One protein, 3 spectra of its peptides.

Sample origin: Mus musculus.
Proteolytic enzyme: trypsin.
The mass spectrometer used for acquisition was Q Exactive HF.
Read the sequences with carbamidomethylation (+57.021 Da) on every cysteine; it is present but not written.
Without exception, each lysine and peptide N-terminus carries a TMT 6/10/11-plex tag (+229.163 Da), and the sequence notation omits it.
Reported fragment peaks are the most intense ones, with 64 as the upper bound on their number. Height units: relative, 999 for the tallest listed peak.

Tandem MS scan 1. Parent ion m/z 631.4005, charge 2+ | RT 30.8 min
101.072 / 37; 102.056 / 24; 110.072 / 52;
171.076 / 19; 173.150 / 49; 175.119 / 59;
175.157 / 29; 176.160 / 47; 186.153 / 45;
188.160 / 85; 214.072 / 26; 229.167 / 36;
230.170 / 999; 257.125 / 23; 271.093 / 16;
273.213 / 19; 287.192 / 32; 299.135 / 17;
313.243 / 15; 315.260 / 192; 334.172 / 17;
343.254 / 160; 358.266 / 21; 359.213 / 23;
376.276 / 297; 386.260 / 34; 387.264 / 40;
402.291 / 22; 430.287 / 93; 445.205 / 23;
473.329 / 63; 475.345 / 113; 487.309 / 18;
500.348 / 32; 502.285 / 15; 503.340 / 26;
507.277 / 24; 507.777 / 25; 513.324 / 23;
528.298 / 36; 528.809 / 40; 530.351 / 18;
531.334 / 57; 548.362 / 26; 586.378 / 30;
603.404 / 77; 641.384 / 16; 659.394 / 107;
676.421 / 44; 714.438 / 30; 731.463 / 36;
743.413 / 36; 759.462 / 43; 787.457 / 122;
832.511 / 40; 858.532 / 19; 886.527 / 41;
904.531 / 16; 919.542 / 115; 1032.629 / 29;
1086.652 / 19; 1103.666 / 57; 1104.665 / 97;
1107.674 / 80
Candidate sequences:
1) ISTQQVK: 99%
Peak identities:
m/z 376.28: y1
m/z 475.35: y2
m/z 603.40: y3
m/z 731.46: y4
m/z 832.51: y5
m/z 919.54: y6
m/z 343.25: b1
m/z 430.29: b2
m/z 531.33: b3
m/z 659.39: b4
m/z 787.46: b5
m/z 886.53: b6
m/z 358.27: y1-18
m/z 586.38: y3-17
m/z 714.44: y4-17
m/z 513.32: b3-18
m/z 641.38: b4-18
m/z 315.26: a1
m/z 402.29: a2
m/z 503.34: a3
m/z 759.46: a5
m/z 445.21: STQQ internal
m/z 101.07: Q immonium
m/z 230.17: cleaved tag

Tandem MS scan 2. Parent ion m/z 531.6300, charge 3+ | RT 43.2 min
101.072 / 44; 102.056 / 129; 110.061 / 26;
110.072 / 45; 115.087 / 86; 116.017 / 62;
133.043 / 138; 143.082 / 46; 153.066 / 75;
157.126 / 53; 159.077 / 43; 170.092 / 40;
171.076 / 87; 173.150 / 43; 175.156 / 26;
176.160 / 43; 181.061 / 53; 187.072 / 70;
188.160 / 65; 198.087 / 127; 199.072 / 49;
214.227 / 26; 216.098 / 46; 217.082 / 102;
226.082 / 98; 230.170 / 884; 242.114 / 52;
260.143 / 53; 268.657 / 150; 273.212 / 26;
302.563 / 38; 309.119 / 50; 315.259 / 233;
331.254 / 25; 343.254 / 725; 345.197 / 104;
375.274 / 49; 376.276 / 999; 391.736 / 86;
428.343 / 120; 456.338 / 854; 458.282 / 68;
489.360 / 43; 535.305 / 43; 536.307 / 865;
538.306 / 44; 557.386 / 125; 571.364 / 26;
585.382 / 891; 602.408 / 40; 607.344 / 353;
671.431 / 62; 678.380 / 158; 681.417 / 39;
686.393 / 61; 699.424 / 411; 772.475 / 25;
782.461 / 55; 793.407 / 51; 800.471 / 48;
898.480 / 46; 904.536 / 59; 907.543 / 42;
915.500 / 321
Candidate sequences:
1) LIENTDAACK: 99%
Peak identities:
m/z 376.28: y1
m/z 536.31: y2
m/z 268.66: y2(2+)
m/z 607.34: y3
m/z 678.38: y4
m/z 793.41: y5
m/z 343.25: b1
m/z 456.34: b2
m/z 585.38: b3
m/z 699.42: b4
m/z 800.47: b5
m/z 915.50: b6
m/z 260.14: y2-17(2+)
m/z 681.42: b4-18
m/z 782.46: b5-18
m/z 898.48: b6-17
m/z 315.26: a1
m/z 428.34: a2
m/z 557.39: a3
m/z 671.43: a4
m/z 772.48: a5
m/z 115.09: AA-28 internal
m/z 143.08: AA internal
m/z 159.08: DA-28 internal
m/z 187.07: DA internal
m/z 198.09: NT-18 internal
m/z 199.07: TD-18 internal
m/z 216.10: NT internal
m/z 217.08: TD internal
m/z 102.06: E immonium
m/z 133.04: C(cam) immonium
m/z 230.17: cleaved tag

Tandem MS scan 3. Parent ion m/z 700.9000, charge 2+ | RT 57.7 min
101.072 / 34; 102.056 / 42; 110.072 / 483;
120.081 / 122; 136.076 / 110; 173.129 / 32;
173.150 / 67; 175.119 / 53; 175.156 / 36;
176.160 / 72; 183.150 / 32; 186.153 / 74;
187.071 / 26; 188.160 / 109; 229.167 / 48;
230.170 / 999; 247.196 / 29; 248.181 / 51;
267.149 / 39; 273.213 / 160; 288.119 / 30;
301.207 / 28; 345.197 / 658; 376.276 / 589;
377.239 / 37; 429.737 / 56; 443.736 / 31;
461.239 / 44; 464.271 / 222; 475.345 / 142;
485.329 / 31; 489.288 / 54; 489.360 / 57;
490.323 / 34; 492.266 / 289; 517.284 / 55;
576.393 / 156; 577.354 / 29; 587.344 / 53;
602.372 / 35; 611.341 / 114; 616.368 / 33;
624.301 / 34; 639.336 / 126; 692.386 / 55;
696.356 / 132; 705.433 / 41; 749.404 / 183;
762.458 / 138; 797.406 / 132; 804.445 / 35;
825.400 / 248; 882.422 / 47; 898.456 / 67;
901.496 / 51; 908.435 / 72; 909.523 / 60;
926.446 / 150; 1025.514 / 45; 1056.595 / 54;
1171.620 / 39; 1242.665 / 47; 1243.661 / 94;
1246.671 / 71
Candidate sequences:
1) DFFGETVK: 99%
Peak identities:
m/z 376.28: y1
m/z 475.35: y2
m/z 576.39: y3
m/z 705.43: y4
m/z 762.46: y5
m/z 909.52: y6
m/z 1056.60: y7
m/z 345.20: b1
m/z 492.27: b2
m/z 639.34: b3
m/z 696.36: b4
m/z 825.40: b5
m/z 926.45: b6
m/z 1025.51: b7
m/z 908.44: b6-18
m/z 464.27: a2
m/z 611.34: a3
m/z 797.41: a5
m/z 898.46: a6
m/z 692.39: prec-17(2+)
m/z 187.07: GE internal
m/z 288.12: GET internal
m/z 102.06: E immonium
m/z 120.08: F immonium
m/z 230.17: cleaved tag

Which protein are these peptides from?
Glutathione S-transferase kappa 1 (Gstk1, Q9DCM2).

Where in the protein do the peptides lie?
DFFGETVK (86-93), ISTQQVK (159-165), LIENTDAACK (168-177).

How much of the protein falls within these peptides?
25/226 residues (11%).